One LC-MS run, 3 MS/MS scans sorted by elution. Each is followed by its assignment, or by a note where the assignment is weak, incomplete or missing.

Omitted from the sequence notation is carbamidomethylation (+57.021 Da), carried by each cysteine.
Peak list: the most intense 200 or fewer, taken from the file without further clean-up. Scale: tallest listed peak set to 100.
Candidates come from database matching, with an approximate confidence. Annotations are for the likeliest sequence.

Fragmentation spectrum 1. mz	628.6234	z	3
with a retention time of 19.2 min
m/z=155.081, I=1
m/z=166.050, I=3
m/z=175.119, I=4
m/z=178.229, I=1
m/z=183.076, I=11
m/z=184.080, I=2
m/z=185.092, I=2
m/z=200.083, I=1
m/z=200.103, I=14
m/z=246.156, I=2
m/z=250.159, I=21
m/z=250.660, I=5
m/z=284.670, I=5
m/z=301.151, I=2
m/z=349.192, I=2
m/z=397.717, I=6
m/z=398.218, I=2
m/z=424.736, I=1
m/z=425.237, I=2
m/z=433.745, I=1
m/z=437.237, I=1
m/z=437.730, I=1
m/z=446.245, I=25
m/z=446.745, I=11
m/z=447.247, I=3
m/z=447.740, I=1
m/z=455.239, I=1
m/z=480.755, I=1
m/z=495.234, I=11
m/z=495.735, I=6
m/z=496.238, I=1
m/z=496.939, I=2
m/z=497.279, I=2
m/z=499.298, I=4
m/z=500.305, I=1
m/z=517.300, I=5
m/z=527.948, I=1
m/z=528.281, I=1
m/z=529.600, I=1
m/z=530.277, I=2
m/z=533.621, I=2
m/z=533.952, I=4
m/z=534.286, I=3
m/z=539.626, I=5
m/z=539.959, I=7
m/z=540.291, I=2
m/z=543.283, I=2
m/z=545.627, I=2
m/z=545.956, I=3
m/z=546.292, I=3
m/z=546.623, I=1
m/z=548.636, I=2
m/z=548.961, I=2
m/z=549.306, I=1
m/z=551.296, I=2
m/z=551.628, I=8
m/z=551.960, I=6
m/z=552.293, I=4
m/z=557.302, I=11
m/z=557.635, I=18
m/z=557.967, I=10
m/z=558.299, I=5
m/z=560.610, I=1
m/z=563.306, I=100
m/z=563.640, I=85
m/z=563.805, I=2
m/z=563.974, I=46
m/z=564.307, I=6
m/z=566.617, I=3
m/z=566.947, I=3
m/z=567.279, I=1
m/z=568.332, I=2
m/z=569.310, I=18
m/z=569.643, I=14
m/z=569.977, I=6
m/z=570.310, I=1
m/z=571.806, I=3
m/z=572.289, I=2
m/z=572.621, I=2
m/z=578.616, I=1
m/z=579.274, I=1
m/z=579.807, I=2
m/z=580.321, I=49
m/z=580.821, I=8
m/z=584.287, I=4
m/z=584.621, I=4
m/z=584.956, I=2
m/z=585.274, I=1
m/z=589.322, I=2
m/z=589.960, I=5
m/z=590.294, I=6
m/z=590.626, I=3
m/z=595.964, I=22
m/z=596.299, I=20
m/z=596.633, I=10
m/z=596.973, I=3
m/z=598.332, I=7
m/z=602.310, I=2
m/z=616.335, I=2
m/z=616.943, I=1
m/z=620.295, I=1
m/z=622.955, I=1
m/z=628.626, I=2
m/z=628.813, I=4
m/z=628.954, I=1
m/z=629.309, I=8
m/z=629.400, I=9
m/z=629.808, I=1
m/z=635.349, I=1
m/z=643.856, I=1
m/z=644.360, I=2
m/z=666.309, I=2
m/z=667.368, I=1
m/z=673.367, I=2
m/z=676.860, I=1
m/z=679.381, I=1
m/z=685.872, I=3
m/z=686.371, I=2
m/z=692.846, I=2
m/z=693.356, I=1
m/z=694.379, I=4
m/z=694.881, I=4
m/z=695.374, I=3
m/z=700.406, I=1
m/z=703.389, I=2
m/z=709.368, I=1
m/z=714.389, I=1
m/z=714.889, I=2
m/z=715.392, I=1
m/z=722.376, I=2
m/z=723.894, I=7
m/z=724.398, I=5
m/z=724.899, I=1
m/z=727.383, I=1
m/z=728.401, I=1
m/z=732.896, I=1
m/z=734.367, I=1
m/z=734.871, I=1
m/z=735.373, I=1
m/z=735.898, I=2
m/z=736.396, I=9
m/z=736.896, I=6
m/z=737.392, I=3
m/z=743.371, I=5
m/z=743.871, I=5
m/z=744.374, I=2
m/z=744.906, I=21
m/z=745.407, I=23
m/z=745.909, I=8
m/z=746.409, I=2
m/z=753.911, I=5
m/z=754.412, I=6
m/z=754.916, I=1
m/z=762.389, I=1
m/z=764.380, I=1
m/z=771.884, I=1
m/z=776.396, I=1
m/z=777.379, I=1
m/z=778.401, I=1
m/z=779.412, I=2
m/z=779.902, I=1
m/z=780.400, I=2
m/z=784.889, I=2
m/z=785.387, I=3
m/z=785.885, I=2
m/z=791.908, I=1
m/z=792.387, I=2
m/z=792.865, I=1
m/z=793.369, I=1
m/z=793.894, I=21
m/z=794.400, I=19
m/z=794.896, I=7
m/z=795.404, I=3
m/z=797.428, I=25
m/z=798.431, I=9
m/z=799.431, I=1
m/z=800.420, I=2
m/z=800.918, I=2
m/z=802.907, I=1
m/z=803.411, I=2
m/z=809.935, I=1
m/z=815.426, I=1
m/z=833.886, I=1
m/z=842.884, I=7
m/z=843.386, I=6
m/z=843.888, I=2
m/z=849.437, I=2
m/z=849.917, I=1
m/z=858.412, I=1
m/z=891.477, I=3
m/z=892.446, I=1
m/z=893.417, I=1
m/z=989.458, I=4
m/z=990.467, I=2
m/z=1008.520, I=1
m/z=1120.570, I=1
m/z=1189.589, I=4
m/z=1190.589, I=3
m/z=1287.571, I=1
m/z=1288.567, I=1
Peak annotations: 175.119 is y(1), 183.076 is b(2)-NH3, 184.080 is b(2)-NH3 13C, 200.103 is b(2), 246.156 is y(2), 250.159 is y(4)(2+), 250.660 is y(4)(2+) 13C, 284.670 is y(5)-H3PO4(2+), 301.151 is b(3), 349.192 is y(6)-H3PO4(2+), 397.717 is y(7)-H3PO4(2+), 398.218 is y(7)-H3PO4(2+) 13C, 446.245 is y(8)-H3PO4(2+), 446.745 is y(8)-H3PO4(2+) 13C, 447.247 is y(8)-H3PO4(2+) 13C2, 447.740 is b(9)-H3PO4(2+), 495.234 is y(8)(2+), 495.735 is y(8)(2+) 13C, 496.238 is y(8)(2+) 13C2, 568.332 is y(5)-H3PO4, 579.274 is y(10)-H3PO4(2+), 595.964 is precursor-H3PO4(3+), 596.299 is precursor-H3PO4(3+) 13C, 596.633 is precursor-H3PO4(3+) 13C2, 596.973 is precursor-H3PO4(3+) 13C3, 628.626 is precursor(3+), 666.309 is y(5), 692.846 is y(12)-H3PO4(2+), 700.406 is a(7), 728.401 is b(7), 743.371 is y(13)-H3PO4(2+), 743.871 is y(13)-H3PO4(2+) 13C, 744.374 is y(13)-H3PO4(2+) 13C2, 793.894 is y(14)-H3PO4(2+), 794.400 is y(14)-H3PO4(2+) 13C, 794.896 is y(14)-H3PO4(2+) 13C2, 795.404 is y(14)-H3PO4(2+) 13C3, 797.428 is b(8)-H3PO4, 798.431 is b(8)-H3PO4 13C, 799.431 is b(8)-H3PO4 13C2, 842.884 is y(14)(2+), 843.386 is y(14)(2+) 13C, 843.888 is y(14)(2+) 13C2, 891.477 is y(8)-H3PO4, 989.458 is y(8), 990.467 is y(8) 13C, 1120.570 is b(11)-H3PO4, 1287.571 is b(12)-H3PO4, 1288.567 is b(12)-H3PO4 13C
Hits: {"AQTTARVS[Phospho]PPES[Phospho]PRAR": "99%"}

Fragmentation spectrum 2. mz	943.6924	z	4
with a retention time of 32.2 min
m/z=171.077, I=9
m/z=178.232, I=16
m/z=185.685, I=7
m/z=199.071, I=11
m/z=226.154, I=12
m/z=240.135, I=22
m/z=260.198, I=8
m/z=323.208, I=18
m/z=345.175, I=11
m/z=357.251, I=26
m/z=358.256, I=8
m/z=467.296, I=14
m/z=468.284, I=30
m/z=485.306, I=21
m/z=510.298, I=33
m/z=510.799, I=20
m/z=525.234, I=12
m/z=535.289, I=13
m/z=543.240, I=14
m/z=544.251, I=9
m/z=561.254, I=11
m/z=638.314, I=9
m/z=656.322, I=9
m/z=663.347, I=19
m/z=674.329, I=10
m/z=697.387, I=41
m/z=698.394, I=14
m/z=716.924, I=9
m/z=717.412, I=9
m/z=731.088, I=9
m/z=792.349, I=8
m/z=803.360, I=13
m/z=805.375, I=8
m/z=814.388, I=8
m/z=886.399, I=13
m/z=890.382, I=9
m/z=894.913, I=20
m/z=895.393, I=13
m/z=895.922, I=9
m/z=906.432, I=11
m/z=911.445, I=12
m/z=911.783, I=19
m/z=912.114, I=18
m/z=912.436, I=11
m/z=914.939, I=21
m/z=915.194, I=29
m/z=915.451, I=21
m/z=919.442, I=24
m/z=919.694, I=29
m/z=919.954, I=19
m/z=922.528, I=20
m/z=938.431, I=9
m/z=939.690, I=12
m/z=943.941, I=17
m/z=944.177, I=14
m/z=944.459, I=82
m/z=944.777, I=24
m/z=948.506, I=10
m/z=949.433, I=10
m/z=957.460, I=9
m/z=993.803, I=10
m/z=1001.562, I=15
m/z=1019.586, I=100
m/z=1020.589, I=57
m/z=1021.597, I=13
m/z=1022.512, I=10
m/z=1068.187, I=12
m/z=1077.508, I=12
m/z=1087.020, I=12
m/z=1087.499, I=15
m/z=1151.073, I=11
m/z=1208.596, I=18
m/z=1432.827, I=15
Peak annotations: 199.071 is b(2)-H2O, 226.154 is int(KP), 260.198 is y(2), 323.208 is int(KPP), 345.175 is int(SEK), 357.251 is y(3), 358.256 is y(3) 13C, 467.296 is y(4)-H2O, 468.284 is y(4)-NH3, 485.306 is y(4), 510.298 is y(9)(2+), 510.799 is y(9)(2+) 13C, 535.289 is int(PPKPD), 543.240 is b(5)-H2O, 561.254 is b(5), 656.322 is b(6)-H2O, 663.347 is int(PPKPDQ), 674.329 is b(6), 697.387 is y(6), 698.394 is y(6) 13C, 716.924 is y(13)(2+), 922.528 is y(8), 938.431 is b(16)(2+), 1001.562 is y(9)-H2O, 1019.586 is y(9), 1020.589 is y(9) 13C, 1021.597 is y(9) 13C2, 1432.827 is y(13)
Hits: {"ESEKSLENETLNKEEDCHS[Phospho]PTSKPPKPDQPLK": "80%", "ESEKSLENET[Phospho]LNKEEDCHSPTSKPPKPDQPLK": "5%"}

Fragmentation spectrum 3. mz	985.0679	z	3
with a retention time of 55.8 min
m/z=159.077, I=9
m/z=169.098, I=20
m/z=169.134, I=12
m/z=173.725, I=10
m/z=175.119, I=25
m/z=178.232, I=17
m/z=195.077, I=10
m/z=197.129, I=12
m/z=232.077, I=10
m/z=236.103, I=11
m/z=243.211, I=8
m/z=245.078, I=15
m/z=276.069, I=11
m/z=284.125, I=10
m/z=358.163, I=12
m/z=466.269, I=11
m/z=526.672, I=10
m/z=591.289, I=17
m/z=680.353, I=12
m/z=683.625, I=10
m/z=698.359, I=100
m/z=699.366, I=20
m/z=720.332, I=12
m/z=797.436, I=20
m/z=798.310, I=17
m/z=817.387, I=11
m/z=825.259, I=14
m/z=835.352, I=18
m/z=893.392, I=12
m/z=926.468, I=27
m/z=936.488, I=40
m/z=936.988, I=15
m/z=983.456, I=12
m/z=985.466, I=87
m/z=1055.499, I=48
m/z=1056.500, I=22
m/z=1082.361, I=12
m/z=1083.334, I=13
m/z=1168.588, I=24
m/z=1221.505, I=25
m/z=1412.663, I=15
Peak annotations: 169.134 is int(VP-CO), 175.119 is y(1), 197.129 is int(VP), 232.077 is int(AC), 245.078 is int(DE), 358.163 is int(IDE), 680.353 is y(6)-H2O, 698.359 is y(6), 699.366 is y(6) 13C, 797.436 is y(7), 798.310 is b(7)-H3PO4, 825.259 is b(6), 926.468 is y(8), 1055.499 is y(9), 1056.500 is y(9) 13C, 1082.361 is b(9), 1168.588 is y(10), 1412.663 is y(12)
Hits: {"HNYS[Phospho]QDAADACDIDEIEEVPTTSHR": "50%", "HNY[Phospho]SQDAADACDIDEIEEVPTTSHR": "40%"}

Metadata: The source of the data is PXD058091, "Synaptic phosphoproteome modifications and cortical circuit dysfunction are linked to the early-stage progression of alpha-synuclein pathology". The origin of the sample is Mus musculus. Sample details: strain: C57; material: sensorimotor cortex homogenate; treatment: monomeric alpha-synuclein (control); time: 3 months post-injection; extract: phosphopeptide enrichment (PolyMAC). The enzyme used for digestion was trypsin. Acquisition: HCD on Orbitrap Fusion Lumos.